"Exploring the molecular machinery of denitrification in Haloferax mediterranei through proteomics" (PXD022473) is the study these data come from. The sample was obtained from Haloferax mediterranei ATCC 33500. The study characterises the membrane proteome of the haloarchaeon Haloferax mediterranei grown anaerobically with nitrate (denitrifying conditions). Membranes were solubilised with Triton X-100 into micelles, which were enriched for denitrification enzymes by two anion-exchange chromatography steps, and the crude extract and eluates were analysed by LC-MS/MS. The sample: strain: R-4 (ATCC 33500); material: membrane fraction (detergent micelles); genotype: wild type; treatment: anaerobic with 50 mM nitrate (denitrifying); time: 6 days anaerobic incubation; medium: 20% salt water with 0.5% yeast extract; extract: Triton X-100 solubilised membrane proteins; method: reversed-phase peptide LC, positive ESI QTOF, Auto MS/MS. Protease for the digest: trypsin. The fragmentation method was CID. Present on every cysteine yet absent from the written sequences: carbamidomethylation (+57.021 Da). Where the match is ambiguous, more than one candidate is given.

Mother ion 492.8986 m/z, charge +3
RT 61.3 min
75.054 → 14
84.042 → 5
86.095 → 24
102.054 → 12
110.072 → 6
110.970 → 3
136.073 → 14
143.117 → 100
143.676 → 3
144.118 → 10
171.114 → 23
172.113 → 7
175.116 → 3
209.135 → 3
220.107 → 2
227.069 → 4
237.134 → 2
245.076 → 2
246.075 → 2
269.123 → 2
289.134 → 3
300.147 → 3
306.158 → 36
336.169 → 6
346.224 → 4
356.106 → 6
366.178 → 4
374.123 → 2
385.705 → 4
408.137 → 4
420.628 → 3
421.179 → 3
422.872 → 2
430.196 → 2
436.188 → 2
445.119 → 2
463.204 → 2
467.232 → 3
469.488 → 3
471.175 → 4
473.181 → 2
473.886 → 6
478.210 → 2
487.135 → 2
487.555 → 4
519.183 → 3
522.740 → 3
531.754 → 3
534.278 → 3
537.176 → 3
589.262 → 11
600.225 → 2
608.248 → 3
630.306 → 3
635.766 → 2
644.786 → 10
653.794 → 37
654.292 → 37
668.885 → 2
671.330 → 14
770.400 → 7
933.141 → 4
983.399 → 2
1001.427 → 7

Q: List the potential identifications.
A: GIEDEYVHLDMR
Chance of being right: 0.99

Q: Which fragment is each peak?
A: {"y1": 175.116, "y2": 306.158, "y3": 421.179, "y4": 534.278, "y5": 671.330, "y5²⁺": 336.169, "y6": 770.400, "y6²⁺": 385.705, "y7²⁺": 467.232, "y8²⁺": 531.754, "y9²⁺": 589.262, "y10²⁺": 653.794, "b2": 171.114, "y2-NH3": 289.134, "y5-NH3": 654.292, "y8-H2O²⁺": 522.740, "y10-H2O²⁺": 644.786, "b8-H2O²⁺": 463.204, "a2": 143.117, "internal VH": 237.134, "internal ED": 245.076, "internal HLD": 366.178, "internal DEY": 408.137, "imm L/I": 86.095, "imm E": 102.054, "imm H": 110.072, "imm Y": 136.073}

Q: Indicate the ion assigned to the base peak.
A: m/z 143.117 is a2: the first 2 residues (GI), charge 1+, minus CO.

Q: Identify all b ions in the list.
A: b2.

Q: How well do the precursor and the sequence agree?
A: A theoretical m/z of 492.8978 puts the error at +1.7 ppm.